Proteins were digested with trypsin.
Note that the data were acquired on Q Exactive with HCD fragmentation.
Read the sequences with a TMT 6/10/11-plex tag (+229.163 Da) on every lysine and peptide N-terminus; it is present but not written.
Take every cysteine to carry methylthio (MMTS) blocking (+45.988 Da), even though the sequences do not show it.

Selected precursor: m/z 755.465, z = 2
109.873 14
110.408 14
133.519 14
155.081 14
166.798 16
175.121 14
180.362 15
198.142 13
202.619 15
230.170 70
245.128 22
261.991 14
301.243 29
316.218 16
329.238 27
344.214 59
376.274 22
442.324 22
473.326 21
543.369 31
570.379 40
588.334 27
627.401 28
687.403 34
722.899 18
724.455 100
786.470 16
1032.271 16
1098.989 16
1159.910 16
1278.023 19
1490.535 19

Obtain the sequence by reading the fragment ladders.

The precursor ion at m/z 755.465 carries charge 2+, so its neutral mass is 1508.915 Da.

Here is the y series, read from the C-terminus and starting from water plus a proton (19.018):
y1 376.274: +357.256 = K(+229.16)
y2 473.326: +97.052 = P
y3 570.379: +97.053 = P
y4 627.401: +57.022 = G
y5 724.455: +97.054 = P
MH+ minus the last y ion: 785.47 = residues left unassigned

b-ion ladder, read starting at the N-terminus, from a single proton (1.007):
b1 344.214: +343.207 = N with the terminal +229.16
b3 588.334: +244.120 = a mass that would fit F + P, or L/I + M
b4 687.403: +99.069 = V
b5 786.470: +99.067 = V

What the steps support is N[gap 244.120]VVPGPPK; they leave the rest open.

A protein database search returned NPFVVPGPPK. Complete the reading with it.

Gap 244.120 -> PF (244.121)
Whole peptide: calculated 1508.912 Da, measured 1508.915.

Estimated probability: 99%
Peak identities: 155.081 internal PG, 230.170 tag ion, 245.128 internal PF, 316.218 a1, 344.214 b1, 376.274 y1, 473.326 y2, 570.379 y3, 588.334 b3, 627.401 y4, 687.403 b4, 724.455 y5, 786.470 b5